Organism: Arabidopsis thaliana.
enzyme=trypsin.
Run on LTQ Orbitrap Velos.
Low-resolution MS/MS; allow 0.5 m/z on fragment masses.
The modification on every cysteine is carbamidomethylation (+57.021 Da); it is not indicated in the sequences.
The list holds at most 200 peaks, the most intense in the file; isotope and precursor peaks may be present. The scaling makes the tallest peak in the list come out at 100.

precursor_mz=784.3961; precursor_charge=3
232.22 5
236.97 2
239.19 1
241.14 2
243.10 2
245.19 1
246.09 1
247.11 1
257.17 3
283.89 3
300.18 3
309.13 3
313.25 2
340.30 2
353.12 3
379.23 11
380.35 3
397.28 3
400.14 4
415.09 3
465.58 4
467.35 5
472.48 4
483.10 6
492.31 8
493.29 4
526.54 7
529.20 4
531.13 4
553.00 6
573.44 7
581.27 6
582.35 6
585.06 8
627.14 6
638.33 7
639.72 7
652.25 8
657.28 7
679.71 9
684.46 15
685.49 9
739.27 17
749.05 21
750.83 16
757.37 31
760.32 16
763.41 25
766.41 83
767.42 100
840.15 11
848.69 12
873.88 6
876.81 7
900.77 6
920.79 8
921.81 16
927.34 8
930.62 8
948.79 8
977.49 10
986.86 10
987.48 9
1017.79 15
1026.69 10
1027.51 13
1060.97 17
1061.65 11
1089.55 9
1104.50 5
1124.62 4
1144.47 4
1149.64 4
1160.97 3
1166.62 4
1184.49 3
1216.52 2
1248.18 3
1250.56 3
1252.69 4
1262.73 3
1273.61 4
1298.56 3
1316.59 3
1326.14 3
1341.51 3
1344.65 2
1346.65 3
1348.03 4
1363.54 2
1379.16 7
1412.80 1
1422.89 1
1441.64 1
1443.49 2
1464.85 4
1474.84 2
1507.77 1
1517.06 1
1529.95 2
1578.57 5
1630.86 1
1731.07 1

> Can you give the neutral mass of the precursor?
2350.166 Da, calculated as (m/z − 1.00728) × 3.

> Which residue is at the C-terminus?
Residue: arginine (R).

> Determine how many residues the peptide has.
The peptide is 21 residues long.

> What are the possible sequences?
#1 LWVGSLTPETTESDLTELFGR (secure)

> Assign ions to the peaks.
  757.37 b7
  1060.97 b19²⁺
  739.27 b7-H2O
  1017.79 y19-H2O²⁺
  848.69 y15²⁺
  379.23 y3
  986.86 b18²⁺
  1026.69 y19²⁺
  492.31 y4
  930.62 b17²⁺
  638.33 b6-H2O
  232.22 y2
  1166.62 y10
  380.35 y3 iso1
  300.18 b2

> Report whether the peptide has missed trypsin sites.
None were missed.